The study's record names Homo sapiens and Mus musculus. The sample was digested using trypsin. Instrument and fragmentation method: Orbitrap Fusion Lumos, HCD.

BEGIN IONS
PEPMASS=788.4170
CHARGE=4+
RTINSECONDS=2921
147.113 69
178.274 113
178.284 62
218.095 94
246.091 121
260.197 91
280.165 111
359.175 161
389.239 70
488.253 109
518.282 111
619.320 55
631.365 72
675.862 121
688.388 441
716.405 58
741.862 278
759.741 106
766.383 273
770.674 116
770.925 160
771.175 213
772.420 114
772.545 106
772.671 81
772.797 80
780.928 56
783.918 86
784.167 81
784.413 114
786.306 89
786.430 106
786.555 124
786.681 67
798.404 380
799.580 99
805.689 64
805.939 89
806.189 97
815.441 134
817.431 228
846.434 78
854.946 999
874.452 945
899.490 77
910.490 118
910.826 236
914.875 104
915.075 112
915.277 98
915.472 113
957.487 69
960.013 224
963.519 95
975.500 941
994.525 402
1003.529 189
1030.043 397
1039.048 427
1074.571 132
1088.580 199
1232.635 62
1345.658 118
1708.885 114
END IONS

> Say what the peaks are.
y1+ = 147.113, y2+ = 260.197, y3+ = 389.239, y4+ = 518.282, y5+ = 631.365, y6+ = 688.388, y7+ = 817.431, y8+ = 874.452, y9+ = 975.500, y9++ = 488.253, y10+ = 1074.571, y12+ = 1232.635, b2+ = 246.091, b3+ = 359.175, b11+ = 1345.658, b12++ = 741.862, b13++ = 798.404, b14+ = 1708.885, b14++ = 854.946, b16++ = 960.013, b17++ = 1003.529, b18++ = 1039.048, b19++ = 1088.580, b20+++ = 759.741, y9-H2O+ = 957.487, b14-NH3++ = 846.434, b17-H2O++ = 994.525, b18-H2O++ = 1030.043, a2+ = 218.095, precursor-H2O++++ = 783.918, precursor-NH3++++ = 784.167, precursor-NH3++++ M+1 = 784.413

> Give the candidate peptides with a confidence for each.
NMIPERTVEFQHIIPISAVTGEGIEELK - 0.99

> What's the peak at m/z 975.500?
Identity of m/z 975.500: y9+ - the last 9 residues (TGEGIEELK), charge 1+.

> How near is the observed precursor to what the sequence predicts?
Error -1.3 ppm vs. calculated m/z 788.4180.

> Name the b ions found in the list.
b2, b3, b11, b12, b13, b14, b16, b17, b18, b19 and b20.

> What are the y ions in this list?
y1, y2, y3, y4, y5, y6, y7, y8, y9, y10 and y12.